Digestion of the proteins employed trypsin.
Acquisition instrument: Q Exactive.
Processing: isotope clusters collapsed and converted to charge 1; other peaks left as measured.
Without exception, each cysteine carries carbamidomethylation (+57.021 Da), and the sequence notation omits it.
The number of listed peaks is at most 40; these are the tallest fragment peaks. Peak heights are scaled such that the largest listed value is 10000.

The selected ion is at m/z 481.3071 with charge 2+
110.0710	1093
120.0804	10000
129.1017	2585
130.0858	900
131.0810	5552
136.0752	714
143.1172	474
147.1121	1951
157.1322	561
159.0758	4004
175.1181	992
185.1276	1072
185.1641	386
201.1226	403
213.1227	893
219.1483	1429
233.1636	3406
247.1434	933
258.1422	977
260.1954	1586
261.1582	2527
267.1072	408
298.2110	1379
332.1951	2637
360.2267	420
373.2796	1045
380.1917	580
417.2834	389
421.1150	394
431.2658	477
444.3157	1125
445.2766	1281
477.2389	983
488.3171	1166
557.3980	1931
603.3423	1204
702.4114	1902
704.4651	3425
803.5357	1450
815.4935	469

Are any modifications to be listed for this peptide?
No, none.

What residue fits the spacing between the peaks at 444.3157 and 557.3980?
Gap of 113.0823 observed, consistent with residue mass 113.0841 for leucine or isoleucine (L/I).

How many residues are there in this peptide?
9 amino acid residues.

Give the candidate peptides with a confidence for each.
SAVFLALLK - high

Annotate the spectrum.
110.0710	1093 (?)
120.0804	10000 (imm. F)
129.1017	2585 (y1-H2O)
130.0858	900 (y1-NH3)
131.0810	5552 (a2)
136.0752	714 (?)
143.1172	474 (?)
147.1121	1951 (y1)
157.1322	561 (LA-CO internal)
159.0758	4004 (b2)
175.1181	992 (?)
185.1276	1072 (LA internal)
185.1641	386 (?)
201.1226	403 (?)
213.1227	893 (?)
219.1483	1429 (VF-CO internal)
233.1636	3406 (FL-CO internal)
247.1434	933 (VF internal)
258.1422	977 (b3)
260.1954	1586 (y2)
261.1582	2527 (FL internal)
267.1072	408 (?)
298.2110	1379 (LAL internal)
332.1951	2637 (FLA internal)
360.2267	420 (VFL internal)
373.2796	1045 (y3)
380.1917	580 (?)
417.2834	389 (?)
421.1150	394 (?)
431.2658	477 (AVFL internal)
444.3157	1125 (y4)
445.2766	1281 (FLAL internal)
477.2389	983 (?)
488.3171	1166 (?)
557.3980	1931 (y5)
603.3423	1204 (?)
702.4114	1902 (b7)
704.4651	3425 (y6)
803.5357	1450 (y7)
815.4935	469 (b8)